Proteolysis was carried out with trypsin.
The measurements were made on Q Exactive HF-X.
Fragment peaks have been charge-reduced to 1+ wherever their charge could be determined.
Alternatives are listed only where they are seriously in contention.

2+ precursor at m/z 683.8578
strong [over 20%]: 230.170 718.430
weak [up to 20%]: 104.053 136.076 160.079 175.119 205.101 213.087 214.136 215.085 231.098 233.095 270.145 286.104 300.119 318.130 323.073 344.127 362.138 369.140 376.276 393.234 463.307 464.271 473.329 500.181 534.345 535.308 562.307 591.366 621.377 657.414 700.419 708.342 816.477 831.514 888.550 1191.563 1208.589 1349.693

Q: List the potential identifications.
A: {"MTESSLPSASK[+229.1629]": "99%"}

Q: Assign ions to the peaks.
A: [(718.43, "y5"), (230.17, "whole tag"), (463.31, "y2"), (376.28, "y1"), (621.38, "y4"), (215.09, "b2-H2O"), (344.13, "b3-H2O"), (534.35, "y3"), (233.10, "b2"), (104.05, "immonium M"), (231.10, "TE internal"), (205.10, "a2"), (831.51, "y6"), (700.42, "y5-H2O"), (318.13, "TES internal"), (300.12, "TES-H2O internal"), (362.14, "b3"), (213.09, "TE-H2O internal")]

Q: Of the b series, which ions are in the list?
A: b2 and b3.